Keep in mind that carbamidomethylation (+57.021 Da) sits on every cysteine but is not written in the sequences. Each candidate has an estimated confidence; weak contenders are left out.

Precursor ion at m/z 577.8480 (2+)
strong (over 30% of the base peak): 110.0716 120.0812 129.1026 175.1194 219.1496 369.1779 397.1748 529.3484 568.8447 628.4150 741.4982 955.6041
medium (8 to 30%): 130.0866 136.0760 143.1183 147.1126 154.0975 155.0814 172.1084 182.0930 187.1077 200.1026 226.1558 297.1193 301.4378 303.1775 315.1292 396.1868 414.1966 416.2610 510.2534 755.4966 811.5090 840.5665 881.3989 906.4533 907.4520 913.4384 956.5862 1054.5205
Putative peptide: QADVIVLLGAR [0.99]
Molecular formula: C51H91N15O15
Precursor error: -0.4 ppm
Intensity explained: 54%
Cleavages seen: 8 of 10
Protein: 2-hydroxyacyl-CoA lyase 1 (hacl1, Q6NYI5)
Taxon: Danio rerio
Precursor neutral mass: 1153.681 Da
Specificity: one end was not made by the enzyme
Fragment matches: 628.4150 -> y6, 741.4982 -> y7, 568.8447 -> p-18(2+), 955.6041 -> y9, 529.3484 -> y5, 397.1748 -> b4-17, 175.1194 -> y1, 840.5665 -> y8, 172.1084 -> a2, 416.2610 -> y4, 182.0930 -> b2-18, 297.1193 -> b3-18, 303.1775 -> y3, 315.1292 -> b3, 200.1026 -> b2, 414.1966 -> b4, 510.2534 -> b5-17, 396.1868 -> b4-18

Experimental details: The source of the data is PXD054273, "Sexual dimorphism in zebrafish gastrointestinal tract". The sample material stems from Danio rerio. Sample details: material: gastrointestinal tract. Peptides were generated by digestion with trypsin. The measurements used Q Exactive HF as the mass spectrometer and HCD for fragmentation.